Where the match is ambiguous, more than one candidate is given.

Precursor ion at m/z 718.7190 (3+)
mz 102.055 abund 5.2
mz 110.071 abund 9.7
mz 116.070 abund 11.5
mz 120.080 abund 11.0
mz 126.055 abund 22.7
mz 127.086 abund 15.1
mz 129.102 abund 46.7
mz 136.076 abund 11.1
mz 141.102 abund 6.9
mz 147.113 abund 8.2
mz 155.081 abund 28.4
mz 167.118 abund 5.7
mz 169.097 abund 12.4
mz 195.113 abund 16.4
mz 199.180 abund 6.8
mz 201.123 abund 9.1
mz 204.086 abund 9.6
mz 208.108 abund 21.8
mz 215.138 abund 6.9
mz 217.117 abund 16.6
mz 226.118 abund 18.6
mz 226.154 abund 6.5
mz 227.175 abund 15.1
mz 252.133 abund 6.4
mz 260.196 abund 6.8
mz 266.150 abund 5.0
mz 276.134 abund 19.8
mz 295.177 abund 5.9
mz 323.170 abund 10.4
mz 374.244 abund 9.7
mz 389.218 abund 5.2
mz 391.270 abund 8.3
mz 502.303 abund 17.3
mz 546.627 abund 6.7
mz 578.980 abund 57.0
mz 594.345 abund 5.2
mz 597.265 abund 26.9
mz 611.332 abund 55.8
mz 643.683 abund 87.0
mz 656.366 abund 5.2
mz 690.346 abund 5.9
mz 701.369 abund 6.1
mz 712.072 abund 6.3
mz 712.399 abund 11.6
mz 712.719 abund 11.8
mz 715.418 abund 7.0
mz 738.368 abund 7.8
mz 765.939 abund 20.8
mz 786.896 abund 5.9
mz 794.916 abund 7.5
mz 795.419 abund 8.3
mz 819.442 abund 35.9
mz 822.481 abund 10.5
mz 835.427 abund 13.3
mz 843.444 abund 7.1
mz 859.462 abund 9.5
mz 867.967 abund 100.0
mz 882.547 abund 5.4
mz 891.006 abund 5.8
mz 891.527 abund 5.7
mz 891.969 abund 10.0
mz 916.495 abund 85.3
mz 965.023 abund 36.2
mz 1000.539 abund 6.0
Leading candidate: GPAPPPPATNAWDRPLNAALK
Conf.: 0.90
Modified residues: none
Monoisotopic mass: 2153.1382 Da
Mass error: -1.4 ppm
Explained intensity: 50%
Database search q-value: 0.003
Observed mass: 2153.135 Da
Peak identities:
mz 102.055 abund 5.2 unknown
mz 110.071 abund 9.7 unknown
mz 116.070 abund 11.5 unknown
mz 120.080 abund 11.0 unknown
mz 126.055 abund 22.7 unknown
mz 127.086 abund 15.1 a2
mz 129.102 abund 46.7 y1-H2O
mz 136.076 abund 11.1 unknown
mz 141.102 abund 6.9 unknown
mz 147.113 abund 8.2 y1
mz 155.081 abund 28.4 b2
mz 167.118 abund 5.7 unknown
mz 169.097 abund 12.4 unknown
mz 195.113 abund 16.4 unknown
mz 199.180 abund 6.8 unknown
mz 201.123 abund 9.1 unknown
mz 204.086 abund 9.6 unknown
mz 208.108 abund 21.8 b3-H2O
mz 215.138 abund 6.9 unknown
mz 217.117 abund 16.6 unknown
mz 226.118 abund 18.6 b3
mz 226.154 abund 6.5 unknown
mz 227.175 abund 15.1 unknown
mz 252.133 abund 6.4 unknown
mz 260.196 abund 6.8 y2
mz 266.150 abund 5.0 internal PAP
mz 276.134 abund 19.8 unknown
mz 295.177 abund 5.9 a4
mz 323.170 abund 10.4 b4
mz 374.244 abund 9.7 unknown
mz 389.218 abund 5.2 internal PPPP
mz 391.270 abund 8.3 unknown
mz 502.303 abund 17.3 unknown
mz 546.627 abund 6.7 unknown
mz 578.980 abund 57.0 unknown
mz 594.345 abund 5.2 unknown
mz 597.265 abund 26.9 unknown
mz 611.332 abund 55.8 unknown
mz 643.683 abund 87.0 y18^3
mz 656.366 abund 5.2 unknown
mz 690.346 abund 5.9 unknown
mz 701.369 abund 6.1 unknown
mz 712.072 abund 6.3 unknown
mz 712.399 abund 11.6 unknown
mz 712.719 abund 11.8 p-H2O^3
mz 715.418 abund 7.0 unknown
mz 738.368 abund 7.8 unknown
mz 765.939 abund 20.8 unknown
mz 786.896 abund 5.9 unknown
mz 794.916 abund 7.5 unknown
mz 795.419 abund 8.3 unknown
mz 819.442 abund 35.9 y15^2
mz 822.481 abund 10.5 unknown
mz 835.427 abund 13.3 unknown
mz 843.444 abund 7.1 unknown
mz 859.462 abund 9.5 y16-NH3^2
mz 867.967 abund 100.0 y16^2
mz 882.547 abund 5.4 y8
mz 891.006 abund 5.8 unknown
mz 891.527 abund 5.7 unknown
mz 891.969 abund 10.0 unknown
mz 916.495 abund 85.3 y17^2
mz 965.023 abund 36.2 y18^2
mz 1000.539 abund 6.0 y19^2

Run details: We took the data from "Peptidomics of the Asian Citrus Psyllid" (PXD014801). The sample is from Diaphorina citri. No protease step here; the peptides were measured undigested. The spectra were recorded on Orbitrap Fusion Lumos.